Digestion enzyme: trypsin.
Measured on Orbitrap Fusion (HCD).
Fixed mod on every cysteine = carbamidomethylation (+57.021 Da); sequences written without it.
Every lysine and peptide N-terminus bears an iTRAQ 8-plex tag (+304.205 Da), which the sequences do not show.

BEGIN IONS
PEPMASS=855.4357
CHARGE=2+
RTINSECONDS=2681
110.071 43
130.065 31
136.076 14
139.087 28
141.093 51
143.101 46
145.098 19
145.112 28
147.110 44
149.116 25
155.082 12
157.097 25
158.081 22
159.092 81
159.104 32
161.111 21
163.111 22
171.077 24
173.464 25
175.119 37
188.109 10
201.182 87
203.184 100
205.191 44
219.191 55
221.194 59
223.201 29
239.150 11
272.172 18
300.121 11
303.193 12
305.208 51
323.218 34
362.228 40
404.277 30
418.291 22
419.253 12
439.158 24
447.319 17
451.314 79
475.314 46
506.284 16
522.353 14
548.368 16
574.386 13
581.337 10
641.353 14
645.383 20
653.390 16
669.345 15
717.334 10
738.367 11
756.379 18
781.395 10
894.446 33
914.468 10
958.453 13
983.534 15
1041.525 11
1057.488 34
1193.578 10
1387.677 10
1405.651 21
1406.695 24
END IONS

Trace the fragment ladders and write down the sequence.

Precursor m/z 855.4357, charge 2+, neutral mass 1708.857 Da.

Here is the y series, read from the C-terminus and starting from water plus a proton (19.018):
y1 451.314: +432.296 = K(+304.21)
y2 522.353: +71.039 = A
y3 653.390: +131.037 = M
y? 1041.525: +388.135 = an unresolved gap
Delta (MH+ - last y): 668.34 = an unresolved gap

b ions in order from the N-terminus, measured from a proton (1.007):
b1 362.228: +361.221 = G with the terminal +304.21
b2 419.253: +57.025 = G
b3 506.284: +87.031 = S
b4 669.345: +163.061 = Y
b5 756.379: +87.034 = S
b7 1057.488: +301.109 = a gap that fits D + W (order open)
Remaining mass between the last b ion and MH+ - H2O: 634.37 = an unresolved gap

So far the sequence reads GGSYS<gap 301.109>MAK, with masses in place of the unread parts.

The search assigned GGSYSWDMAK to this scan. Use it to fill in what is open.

301.109 Da is WD, whose residues add up to 301.106.
Calculated mass 1708.870 Da; observed 1708.857 Da.

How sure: confident, 99%
Ions assigned: 159.092 is W immonium, 451.314 is y1, 305.208 is intact tag, 362.228 is b1, 1057.488 is b7, 756.379 is b5, 653.390 is y3, 506.284 is b3, 669.345 is b4, 136.076 is Y immonium, 522.353 is y2, 641.353 is a4, 419.253 is b2, 738.367 is b5-H2O, 1041.525 is y6